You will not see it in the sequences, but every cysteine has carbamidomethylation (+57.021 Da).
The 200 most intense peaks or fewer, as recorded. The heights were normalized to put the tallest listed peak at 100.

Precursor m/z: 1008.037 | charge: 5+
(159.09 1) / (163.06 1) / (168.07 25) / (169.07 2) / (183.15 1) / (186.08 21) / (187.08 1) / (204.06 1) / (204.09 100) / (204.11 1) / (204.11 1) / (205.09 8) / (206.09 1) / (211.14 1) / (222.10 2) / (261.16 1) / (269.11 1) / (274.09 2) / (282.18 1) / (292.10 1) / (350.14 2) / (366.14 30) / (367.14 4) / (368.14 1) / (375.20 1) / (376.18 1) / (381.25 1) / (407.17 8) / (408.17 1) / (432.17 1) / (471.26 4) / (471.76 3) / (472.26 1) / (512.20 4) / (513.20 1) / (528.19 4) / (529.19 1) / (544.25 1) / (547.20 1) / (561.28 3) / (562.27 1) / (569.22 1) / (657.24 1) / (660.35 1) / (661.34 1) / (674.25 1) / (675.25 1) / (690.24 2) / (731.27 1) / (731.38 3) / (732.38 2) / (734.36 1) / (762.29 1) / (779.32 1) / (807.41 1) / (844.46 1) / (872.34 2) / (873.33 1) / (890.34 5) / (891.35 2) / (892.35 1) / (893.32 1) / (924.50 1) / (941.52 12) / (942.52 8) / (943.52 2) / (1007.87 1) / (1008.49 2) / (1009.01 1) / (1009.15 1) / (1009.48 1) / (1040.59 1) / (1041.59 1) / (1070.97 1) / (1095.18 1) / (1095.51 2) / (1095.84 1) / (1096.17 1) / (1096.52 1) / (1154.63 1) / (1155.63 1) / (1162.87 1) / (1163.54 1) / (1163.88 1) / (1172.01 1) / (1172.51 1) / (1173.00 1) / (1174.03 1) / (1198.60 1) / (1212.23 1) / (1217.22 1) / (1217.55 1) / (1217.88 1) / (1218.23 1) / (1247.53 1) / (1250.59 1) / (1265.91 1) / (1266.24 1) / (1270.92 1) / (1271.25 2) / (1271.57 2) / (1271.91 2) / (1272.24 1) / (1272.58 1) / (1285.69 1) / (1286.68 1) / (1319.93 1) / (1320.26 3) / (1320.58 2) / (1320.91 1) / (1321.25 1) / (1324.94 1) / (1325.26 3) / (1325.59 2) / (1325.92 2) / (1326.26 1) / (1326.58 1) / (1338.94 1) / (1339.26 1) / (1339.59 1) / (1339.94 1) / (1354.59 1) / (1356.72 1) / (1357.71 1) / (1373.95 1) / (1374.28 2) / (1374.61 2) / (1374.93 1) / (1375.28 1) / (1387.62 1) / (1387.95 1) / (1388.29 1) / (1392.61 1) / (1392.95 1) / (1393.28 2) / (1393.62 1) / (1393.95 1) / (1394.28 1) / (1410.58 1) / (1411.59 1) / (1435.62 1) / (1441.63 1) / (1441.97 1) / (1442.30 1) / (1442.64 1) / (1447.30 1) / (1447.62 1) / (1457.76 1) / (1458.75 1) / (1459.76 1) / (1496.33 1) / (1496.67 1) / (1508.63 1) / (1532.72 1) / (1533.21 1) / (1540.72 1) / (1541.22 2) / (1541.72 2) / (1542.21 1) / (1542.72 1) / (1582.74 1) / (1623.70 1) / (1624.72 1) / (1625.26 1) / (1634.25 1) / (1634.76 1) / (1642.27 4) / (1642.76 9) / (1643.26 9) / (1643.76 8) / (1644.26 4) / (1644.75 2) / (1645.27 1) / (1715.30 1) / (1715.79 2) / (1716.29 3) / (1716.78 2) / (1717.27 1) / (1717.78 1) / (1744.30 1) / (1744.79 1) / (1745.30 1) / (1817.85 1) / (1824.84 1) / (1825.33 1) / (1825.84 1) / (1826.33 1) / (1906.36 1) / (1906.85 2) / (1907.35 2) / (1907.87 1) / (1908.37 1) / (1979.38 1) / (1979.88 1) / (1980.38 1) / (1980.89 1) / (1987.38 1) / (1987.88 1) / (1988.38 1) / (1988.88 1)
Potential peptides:
- MHYDQSQPPYYNVTAMNVPIAVWNGGK plus an N-glycan near 1956 Da; its composition is open 0.90
Observed mass: 5035.149 Da
Fragment assignments: [(168.07, "HexNAc-2H2O"), (169.07, "HexNAc-2H2O iso1"), (183.15, "PI-CO internal"), (186.08, "HexNAc-H2O"), (187.08, "HexNAc-H2O iso1"), (204.09, "HexNAc"), (205.09, "HexNAc iso1"), (206.09, "HexNAc iso2"), (211.14, "PI internal"), (261.16, "y3"), (269.11, "b2"), (282.18, "PIA internal"), (366.14, "HexHexNAc"), (367.14, "HexHexNAc iso1"), (368.14, "HexHexNAc iso2"), (375.20, "y4"), (381.25, "VPIA internal"), (471.26, "y9^2+"), (471.76, "y9^2+ iso1"), (472.26, "y9^2+ iso2"), (512.20, "HexHexNAcFuc"), (513.20, "HexHexNAcFuc iso1"), (528.19, "Hex2HexNAc"), (529.19, "Hex2HexNAc iso1"), (561.28, "y5"), (660.35, "y6"), (661.34, "y6 iso1"), (731.38, "y7"), (732.38, "y7 iso1"), (872.34, "b7-H2O"), (873.33, "b7-H2O iso1"), (890.34, "b7"), (891.35, "b7 iso1"), (892.35, "b7 iso2"), (941.52, "y9"), (942.52, "y9 iso1"), (943.52, "y9 iso2"), (1642.27, "Y1^2+"), (1642.76, "Y1^2+ iso1"), (1643.26, "Y1^2+ iso2"), (1643.76, "Y1^2+ iso3"), (1715.30, "Y1+Fuc^2+"), (1715.79, "Y1+Fuc^2+ iso1"), (1716.29, "Y1+Fuc^2+ iso2"), (1716.78, "Y1+Fuc^2+ iso3")]

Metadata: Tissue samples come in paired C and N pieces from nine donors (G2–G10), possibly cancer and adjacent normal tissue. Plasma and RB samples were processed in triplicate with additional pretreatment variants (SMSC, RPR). Digestion of the proteins employed trypsin. Peptides were fragmented with HCD.